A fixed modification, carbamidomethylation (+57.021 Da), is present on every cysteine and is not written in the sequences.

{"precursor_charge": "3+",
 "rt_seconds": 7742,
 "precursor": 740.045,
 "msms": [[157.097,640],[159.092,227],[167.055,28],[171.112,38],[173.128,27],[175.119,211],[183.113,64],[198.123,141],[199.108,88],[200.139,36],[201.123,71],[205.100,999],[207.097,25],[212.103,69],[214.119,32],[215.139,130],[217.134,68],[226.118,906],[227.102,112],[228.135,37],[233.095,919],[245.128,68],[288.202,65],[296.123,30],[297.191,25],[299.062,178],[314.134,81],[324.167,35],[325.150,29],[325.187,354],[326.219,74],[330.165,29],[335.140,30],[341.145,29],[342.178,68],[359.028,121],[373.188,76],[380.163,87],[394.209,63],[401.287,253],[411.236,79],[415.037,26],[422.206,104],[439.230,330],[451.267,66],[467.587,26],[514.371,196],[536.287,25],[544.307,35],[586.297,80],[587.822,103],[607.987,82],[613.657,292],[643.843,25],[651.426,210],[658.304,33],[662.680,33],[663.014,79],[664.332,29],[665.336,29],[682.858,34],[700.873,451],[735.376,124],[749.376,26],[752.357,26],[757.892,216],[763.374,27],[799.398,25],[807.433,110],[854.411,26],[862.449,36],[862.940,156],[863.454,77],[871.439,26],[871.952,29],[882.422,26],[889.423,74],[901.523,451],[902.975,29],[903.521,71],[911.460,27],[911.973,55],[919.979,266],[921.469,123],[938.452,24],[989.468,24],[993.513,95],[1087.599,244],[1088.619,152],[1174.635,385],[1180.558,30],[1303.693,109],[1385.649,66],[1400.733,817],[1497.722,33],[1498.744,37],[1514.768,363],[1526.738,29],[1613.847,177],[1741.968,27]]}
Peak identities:
- 175.119: y1 +R
- 288.202: y2 +L
- 401.287: y3 +L
- 514.371: y4 +I
- 651.426: y5 +H
- 326.219: y5²⁺
- 901.523: y7 +YS
- 451.267: y7²⁺
- 1087.599: y8 +W
- 544.307: y8²⁺
- 1174.635: y9 +S
- 587.822: y9²⁺
- 1303.693: y10 +E
- 1400.733: y11 +P
- 700.873: y11²⁺
- 1514.768: y12 +N
- 757.892: y12²⁺
- 1613.847: y13 +V
- 807.433: y13²⁺
- 919.979: y15²⁺ +PQ
- 613.657: y15³⁺
- 993.513: y16²⁺ +F
- 662.680: y16³⁺
- 233.095: b2 +TM
- 380.163: b3 +F
- 749.376: y12-NH3²⁺
- 862.449: y14-H2O²⁺
- 862.940: y14-NH3²⁺
- 911.460: y15-NH3²⁺
- 205.100: a2
- 198.123: int PQ-CO
- 199.108: int PE-CO
- 200.139: int QV-CO
- 212.103: int NP
- 214.119: int VN
- 217.134: int FP-CO
- 226.118: int PQ
- 227.102: int PE
- 228.135: int QV
- 245.128: int FP
- 296.123: int PES-H2O
- 314.134: int PES
- 325.187: int PQV
- 341.145: int NPE
- 342.178: int QVN
- 373.188: int FPQ
- 439.230: int PQVN
- 159.092: imm(W)
Call: TMFPQVNPESWYSHILLR, 0.99
Modified residues: none
Formula: C103H152N26O27S
Calculated monoisotopic mass: 2217.1041 Da
Explained intensity: 75%
Cleavages seen: 14 of 17
From protein: Transcriptional regulator, MarR family (Bd0646, Q6MQ39)
Observed mass: 2217.113 Da
Stretches of unproven order: T1-M2, P4-Q5, Y12-S13

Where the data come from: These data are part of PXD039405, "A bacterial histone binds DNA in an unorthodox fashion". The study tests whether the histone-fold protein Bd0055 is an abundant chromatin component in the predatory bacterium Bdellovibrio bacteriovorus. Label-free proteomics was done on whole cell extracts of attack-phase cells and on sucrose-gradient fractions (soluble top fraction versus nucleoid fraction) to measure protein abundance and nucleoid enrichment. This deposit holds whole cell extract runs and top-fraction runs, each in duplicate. The enzyme used for digestion was trypsin. Fragmented by HCD.